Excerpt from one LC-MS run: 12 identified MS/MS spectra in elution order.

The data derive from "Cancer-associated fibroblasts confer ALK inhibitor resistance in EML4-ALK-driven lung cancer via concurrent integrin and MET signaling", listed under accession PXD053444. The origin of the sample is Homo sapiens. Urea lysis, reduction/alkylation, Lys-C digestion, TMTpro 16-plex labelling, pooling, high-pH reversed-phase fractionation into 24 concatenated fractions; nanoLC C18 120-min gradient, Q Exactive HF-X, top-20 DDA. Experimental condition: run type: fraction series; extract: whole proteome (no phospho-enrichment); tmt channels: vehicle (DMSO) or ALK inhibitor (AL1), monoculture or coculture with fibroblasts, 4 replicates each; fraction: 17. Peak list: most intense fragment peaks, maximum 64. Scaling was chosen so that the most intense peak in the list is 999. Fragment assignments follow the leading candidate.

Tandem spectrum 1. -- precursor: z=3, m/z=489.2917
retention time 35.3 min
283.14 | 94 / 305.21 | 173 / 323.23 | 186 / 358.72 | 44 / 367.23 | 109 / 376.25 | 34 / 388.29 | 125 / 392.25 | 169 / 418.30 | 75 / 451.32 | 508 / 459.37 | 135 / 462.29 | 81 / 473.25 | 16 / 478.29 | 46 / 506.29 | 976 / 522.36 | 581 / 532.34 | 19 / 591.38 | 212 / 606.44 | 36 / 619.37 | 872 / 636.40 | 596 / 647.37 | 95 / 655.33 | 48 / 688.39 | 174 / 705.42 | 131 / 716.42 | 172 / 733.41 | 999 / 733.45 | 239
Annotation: 283.14 [internal PNA]; 305.21 [tag ion]; 358.72 [y4-NH3++]; 367.23 [y4++]; 392.25 [b1]; 451.32 [y1]; 478.29 [a2]; 506.29 [b2]; 522.36 [y2]; 591.38 [a3]; 619.37 [b3]; 636.40 [y3]; 705.42 [a4]; 716.42 [y4-NH3]; 733.41 [b4]; 733.45 [y4]
Putative IDs:
1) (+304.21)-SNLNPNAK(+304.21), firm, 99%
Explained intensity: 85%
From protein: Polyadenylate-binding protein-interacting protein 2 (PAIP2, Q9BPZ3)
Protein positions: 109-116
Order not fixed by the main ion series: none

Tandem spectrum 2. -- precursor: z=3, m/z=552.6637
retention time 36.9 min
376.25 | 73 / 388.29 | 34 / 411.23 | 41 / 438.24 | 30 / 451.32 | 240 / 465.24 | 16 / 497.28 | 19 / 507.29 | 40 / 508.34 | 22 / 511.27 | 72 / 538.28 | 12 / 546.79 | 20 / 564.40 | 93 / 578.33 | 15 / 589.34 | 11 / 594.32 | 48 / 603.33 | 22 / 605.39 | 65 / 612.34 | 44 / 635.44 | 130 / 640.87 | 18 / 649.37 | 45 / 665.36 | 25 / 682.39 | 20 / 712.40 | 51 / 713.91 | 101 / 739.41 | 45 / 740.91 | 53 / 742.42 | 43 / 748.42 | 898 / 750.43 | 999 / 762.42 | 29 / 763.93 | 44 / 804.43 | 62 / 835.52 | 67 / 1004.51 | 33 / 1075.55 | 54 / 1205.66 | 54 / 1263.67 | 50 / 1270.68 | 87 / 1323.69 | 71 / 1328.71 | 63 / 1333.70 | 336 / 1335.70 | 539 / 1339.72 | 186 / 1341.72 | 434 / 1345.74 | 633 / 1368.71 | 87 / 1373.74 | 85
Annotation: 376.25 [b1]; 411.23 [b5++]; 438.24 [b6-NH3++]; 451.32 [y1]; 507.29 [b2]; 511.27 [b7++]; 538.28 [b8-NH3++]; 546.79 [b8++]; 564.40 [y2]; 594.32 [b3]; 603.33 [b9++]; 635.44 [y3]; 640.87 [y9++]; 665.36 [b4]; 804.43 [b5-NH3]; 835.52 [y5]; 1004.51 [b7-NH3]; 1075.55 [b8-NH3]; 1205.66 [b9]
Putative IDs:
1) (+304.21)-AMSARAEAIK(+304.21), firm, 99%
Explained intensity: 18%
From protein: Large ribosomal subunit protein eL29 (RPL29, P47914)
Protein positions: 64-73
Order not fixed by the main ion series: A6-E7

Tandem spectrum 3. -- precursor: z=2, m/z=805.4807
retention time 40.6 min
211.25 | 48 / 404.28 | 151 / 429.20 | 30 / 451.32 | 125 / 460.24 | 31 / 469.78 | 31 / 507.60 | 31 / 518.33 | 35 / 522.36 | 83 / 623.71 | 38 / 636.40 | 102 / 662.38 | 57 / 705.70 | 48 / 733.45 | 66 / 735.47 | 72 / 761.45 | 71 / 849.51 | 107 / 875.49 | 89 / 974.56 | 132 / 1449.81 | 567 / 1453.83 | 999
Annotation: 404.28 [b1]; 451.32 [y1]; 518.33 [b3]; 522.36 [y2]; 636.40 [y3]; 662.38 [b5]; 733.45 [a6]; 735.47 [y4]; 761.45 [b6]; 849.51 [y5]; 875.49 [b7]; 974.56 [b8]
Putative IDs:
1) (+304.21)-VGGSGVNVNAK(+304.21), firm, 99%
Explained intensity: 37%
From protein: Neuroblast differentiation-associated protein AHNAK (AHNAK, Q09666)
Protein positions: 253-263
Order not fixed by the main ion series: S4-G5

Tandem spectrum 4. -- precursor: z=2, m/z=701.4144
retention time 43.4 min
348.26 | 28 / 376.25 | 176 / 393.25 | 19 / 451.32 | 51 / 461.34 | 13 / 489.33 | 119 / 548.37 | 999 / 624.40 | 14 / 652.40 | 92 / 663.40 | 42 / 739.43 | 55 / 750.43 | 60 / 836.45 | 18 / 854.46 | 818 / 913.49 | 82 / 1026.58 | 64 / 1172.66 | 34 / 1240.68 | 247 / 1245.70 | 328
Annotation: 348.26 [a1]; 376.25 [b1]; 451.32 [y1]; 461.34 [a2]; 489.33 [b2]; 548.37 [y2]; 624.40 [a3]; 652.40 [b3]; 663.40 [y3]; 739.43 [b4]; 750.43 [y4]; 836.45 [b5-H2O]; 854.46 [b5]; 913.49 [y5]; 1026.58 [y6]
Putative IDs:
1) (+304.21)-ALYSDPK(+304.21), firm, 99%
Explained intensity: 81%
From protein: Retinoid-inducible serine carboxypeptidase (SCPEP1, Q9HB40)
Protein positions: 401-407
Order not fixed by the main ion series: none

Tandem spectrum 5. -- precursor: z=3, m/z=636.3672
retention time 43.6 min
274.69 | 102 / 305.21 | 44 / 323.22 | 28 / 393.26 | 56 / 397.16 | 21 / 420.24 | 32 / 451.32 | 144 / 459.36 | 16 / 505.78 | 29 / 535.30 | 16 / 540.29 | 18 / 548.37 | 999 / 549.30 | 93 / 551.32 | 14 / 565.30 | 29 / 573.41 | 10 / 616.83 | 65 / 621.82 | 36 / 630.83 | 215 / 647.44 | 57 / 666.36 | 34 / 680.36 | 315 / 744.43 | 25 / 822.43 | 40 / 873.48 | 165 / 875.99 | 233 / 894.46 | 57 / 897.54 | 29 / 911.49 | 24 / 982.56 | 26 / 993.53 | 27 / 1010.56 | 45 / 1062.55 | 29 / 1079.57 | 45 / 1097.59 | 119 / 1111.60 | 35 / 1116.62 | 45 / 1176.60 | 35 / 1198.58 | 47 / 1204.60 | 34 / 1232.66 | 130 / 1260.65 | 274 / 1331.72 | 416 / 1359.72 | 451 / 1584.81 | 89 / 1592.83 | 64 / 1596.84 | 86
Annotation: 274.69 [y2++]; 305.21 [tag ion]; 420.24 [b1]; 451.32 [y1]; 505.78 [b6++]; 540.29 [b7-H2O++]; 548.37 [y2]; 549.30 [b7++]; 621.82 [b8-H2O++]; 630.83 [b8++]; 647.44 [y3]; 680.36 [b9++]; 744.43 [y10++]; 894.46 [b5-NH3]; 897.54 [y5]; 911.49 [b5]; 982.56 [a6]; 993.53 [b6-NH3]; 1010.56 [b6]; 1079.57 [b7-H2O]; 1097.59 [b7]; 1232.66 [a8]; 1260.65 [b8]; 1331.72 [a9]; 1359.72 [b9]
Putative IDs:
1) (+304.21)-DRTYAVSYVPK(+304.21), firm, 99%
Explained intensity: 76%
From protein: Filamin-C (FLNC, Q14315)
Protein positions: 333-343
Order not fixed by the main ion series: R2-A5

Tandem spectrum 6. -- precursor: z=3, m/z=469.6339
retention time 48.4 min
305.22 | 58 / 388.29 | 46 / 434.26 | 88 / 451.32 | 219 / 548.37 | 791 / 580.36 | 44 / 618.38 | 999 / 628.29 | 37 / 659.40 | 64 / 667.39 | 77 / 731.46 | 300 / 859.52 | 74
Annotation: 305.22 [tag ion]; 434.26 [b1]; 451.32 [y1]; 548.37 [y2]; 618.38 [b3]; 659.40 [y3-NH3]; 731.46 [b4]; 859.52 [b5]
Putative IDs:
1) (+304.21)-ELALQPK(+304.21), firm, 99%
Explained intensity: 93%
From protein: Glycine--tRNA ligase (GARS1, P41250)
Protein positions: 109-115
Order not fixed by the main ion series: L2-A3

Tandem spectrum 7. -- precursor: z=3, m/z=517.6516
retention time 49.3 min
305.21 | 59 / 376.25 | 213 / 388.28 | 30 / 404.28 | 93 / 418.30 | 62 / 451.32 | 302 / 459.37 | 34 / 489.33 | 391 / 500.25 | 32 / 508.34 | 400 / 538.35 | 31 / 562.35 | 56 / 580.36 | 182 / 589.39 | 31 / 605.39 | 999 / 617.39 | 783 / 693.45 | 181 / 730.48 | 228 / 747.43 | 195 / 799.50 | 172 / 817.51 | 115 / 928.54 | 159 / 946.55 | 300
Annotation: 305.21 [tag ion]; 376.25 [b1]; 451.32 [y1]; 489.33 [b2]; 508.34 [y2]; 589.39 [a3]; 605.39 [y3]; 617.39 [b3]; 730.48 [b4]; 799.50 [b5-H2O]; 817.51 [b5]; 928.54 [b6-H2O]; 946.55 [b6]
Putative IDs:
1) (+304.21)-ALQLSEPGK(+304.21), firm, 99%
Explained intensity: 82%
From protein: Transmembrane protein 126A (TMEM126A, Q9H061)
Protein positions: 184-192
Order not fixed by the main ion series: none

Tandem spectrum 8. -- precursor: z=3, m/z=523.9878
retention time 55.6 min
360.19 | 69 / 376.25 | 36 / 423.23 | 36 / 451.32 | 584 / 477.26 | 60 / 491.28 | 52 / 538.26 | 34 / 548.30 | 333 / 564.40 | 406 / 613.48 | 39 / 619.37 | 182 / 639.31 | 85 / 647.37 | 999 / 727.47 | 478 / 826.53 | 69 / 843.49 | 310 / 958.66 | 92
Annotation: 360.19 [internal PVY]; 376.25 [b1]; 451.32 [y1]; 491.28 [b2]; 548.30 [b3]; 564.40 [y2]; 619.37 [a4]; 647.37 [b4]; 727.47 [y3]; 826.53 [y4]; 843.49 [b6]
Putative IDs:
1) (+304.21)-ADGVPVYLK(+304.21), firm, 99%
Explained intensity: 91%
From protein: Cytochrome c oxidase subunit 7A2-like, mitochondrial (COX7A2L, O14548)
Protein positions: 70-78
Order not fixed by the main ion series: none

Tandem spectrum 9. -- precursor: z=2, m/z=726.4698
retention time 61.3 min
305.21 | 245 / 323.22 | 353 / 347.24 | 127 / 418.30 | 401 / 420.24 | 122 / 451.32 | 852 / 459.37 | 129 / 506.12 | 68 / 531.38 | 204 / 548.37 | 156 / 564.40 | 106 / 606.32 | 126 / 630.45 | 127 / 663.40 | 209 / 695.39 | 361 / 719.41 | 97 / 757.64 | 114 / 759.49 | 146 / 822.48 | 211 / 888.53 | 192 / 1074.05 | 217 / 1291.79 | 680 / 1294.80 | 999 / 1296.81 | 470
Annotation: 305.21 [tag ion]; 418.30 [b1]; 451.32 [y1]; 531.38 [b2]; 564.40 [y2]; 630.45 [b3]; 759.49 [b4]; 822.48 [y4]; 888.53 [b5]
Putative IDs:
1) (+304.21)-LLVEELK(+304.21), good, 85%
2) (+304.21)-LLVEEIK(+304.21), speculative, 15%
Explained intensity: 37%
Order not fixed by the main ion series: none

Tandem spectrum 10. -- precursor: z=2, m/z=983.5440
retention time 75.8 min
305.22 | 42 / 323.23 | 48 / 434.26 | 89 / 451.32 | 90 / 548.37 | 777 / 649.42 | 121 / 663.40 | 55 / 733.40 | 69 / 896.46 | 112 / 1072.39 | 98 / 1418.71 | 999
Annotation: 305.22 [tag ion]; 434.26 [b1]; 451.32 [y1]; 548.37 [y2]; 663.40 [y3]; 733.40 [b4]; 896.46 [b5]; 1418.71 [b9]
Putative IDs:
1) (+304.21)-ELGEYFLFDPK(+304.21), firm, 99%
Explained intensity: 89%
From protein: Protein diaphanous homolog 1 (DIAPH1, O60610)
Protein positions: 1117-1127
Order not fixed by the main ion series: L2-E4, F6-F8

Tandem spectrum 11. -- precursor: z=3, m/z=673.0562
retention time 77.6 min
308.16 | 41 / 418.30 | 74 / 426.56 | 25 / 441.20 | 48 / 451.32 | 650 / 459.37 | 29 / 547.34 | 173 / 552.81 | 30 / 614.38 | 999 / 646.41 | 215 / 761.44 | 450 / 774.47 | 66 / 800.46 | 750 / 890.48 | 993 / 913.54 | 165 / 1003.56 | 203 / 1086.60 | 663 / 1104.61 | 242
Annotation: 418.30 [b1]; 451.32 [y1]; 547.34 [b2]; 614.38 [y2]; 646.41 [b3]; 761.44 [b4]; 800.46 [y3]; 890.48 [b5]; 913.54 [y4]; 1003.56 [b6]; 1086.60 [b7-H2O]; 1104.61 [b7]
Putative IDs:
1) (+304.21)-LEVDEITLWYK(+304.21), firm, 99%
Explained intensity: 96%
From protein: Prolyl endopeptidase FAP (FAP, Q12884)
Protein positions: 511-521
Order not fixed by the main ion series: none

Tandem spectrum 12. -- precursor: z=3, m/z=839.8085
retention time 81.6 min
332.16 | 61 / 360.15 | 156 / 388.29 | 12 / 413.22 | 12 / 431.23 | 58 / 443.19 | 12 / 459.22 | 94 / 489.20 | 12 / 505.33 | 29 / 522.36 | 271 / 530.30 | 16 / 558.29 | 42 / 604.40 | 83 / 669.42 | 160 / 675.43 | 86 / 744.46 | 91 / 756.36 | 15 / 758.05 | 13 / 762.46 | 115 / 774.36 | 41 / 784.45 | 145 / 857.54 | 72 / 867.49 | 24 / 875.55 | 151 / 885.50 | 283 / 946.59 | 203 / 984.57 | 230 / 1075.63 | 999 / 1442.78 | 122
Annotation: 360.15 [internal PDF]; 459.22 [internal PDFV]; 489.20 [internal EPDF]; 505.33 [b2]; 522.36 [y2]; 558.29 [internal PDFVV]; 604.40 [b3]; 669.42 [y3]; 675.43 [b4]; 744.46 [b5-H2O]; 762.46 [b5]; 784.45 [y4]; 857.54 [b6-H2O]; 867.49 [y5-H2O]; 875.55 [b6]; 885.50 [y5]; 946.59 [b7]; 984.57 [y6]; 1075.63 [b8]; 1442.78 [y10]
Putative IDs:
1) (+304.21)-SLVASLAEPDFVVTDFAK(+304.21), firm, 99%
Explained intensity: 93%
From protein: Ubiquitin-like modifier-activating enzyme 1 (UBA1, P22314)
Protein positions: 305-322
Order not fixed by the main ion series: S1-L2, P9-V12, A17-K18